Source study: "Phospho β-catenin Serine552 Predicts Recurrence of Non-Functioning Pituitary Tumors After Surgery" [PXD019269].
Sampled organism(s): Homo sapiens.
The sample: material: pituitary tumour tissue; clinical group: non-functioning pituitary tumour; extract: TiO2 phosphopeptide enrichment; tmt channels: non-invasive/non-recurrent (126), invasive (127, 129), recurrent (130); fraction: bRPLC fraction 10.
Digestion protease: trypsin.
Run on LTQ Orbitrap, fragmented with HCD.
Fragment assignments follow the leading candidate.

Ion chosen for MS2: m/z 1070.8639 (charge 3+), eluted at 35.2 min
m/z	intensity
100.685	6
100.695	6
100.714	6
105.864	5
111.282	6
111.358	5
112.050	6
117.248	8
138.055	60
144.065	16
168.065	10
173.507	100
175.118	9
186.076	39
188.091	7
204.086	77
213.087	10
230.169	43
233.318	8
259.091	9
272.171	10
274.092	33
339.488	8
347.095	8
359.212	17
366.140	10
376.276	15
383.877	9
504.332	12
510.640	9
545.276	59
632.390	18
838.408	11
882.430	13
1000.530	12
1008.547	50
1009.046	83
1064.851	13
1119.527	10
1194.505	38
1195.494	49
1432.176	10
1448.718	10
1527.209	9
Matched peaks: {"y1+": 376.276, "y3+": 504.332, "y4+": 632.390, "y14++": 1008.547, "b1+": 359.212, "b3+": 545.276, "b8+": 1195.494, "b11++": 882.430, "precursor-H2O+++": 1064.851, "whole tag": 230.169, "y14++ 13C": 1009.046}
Shortlist: {"[+229.1629]-EAN[+0.9840]NYEEDPNK[+229.1629]PTSWTENQAGK[+229.1629]": "85%", "other": "15%"}
Modified residues: a TMT 6/10/11-plex tag on the N-terminus, deamidation on N3, a TMT 6/10/11-plex tag on K11 and a TMT 6/10/11-plex tag on K22 | Precursor mass error: -0.7 ppm | Matched intensity: 39% | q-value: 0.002 | Protein: Secretogranin-3 (SCG3, Q8WXD2) | Protein's organism: Homo sapiens | Neutral mass: 3209.570 Da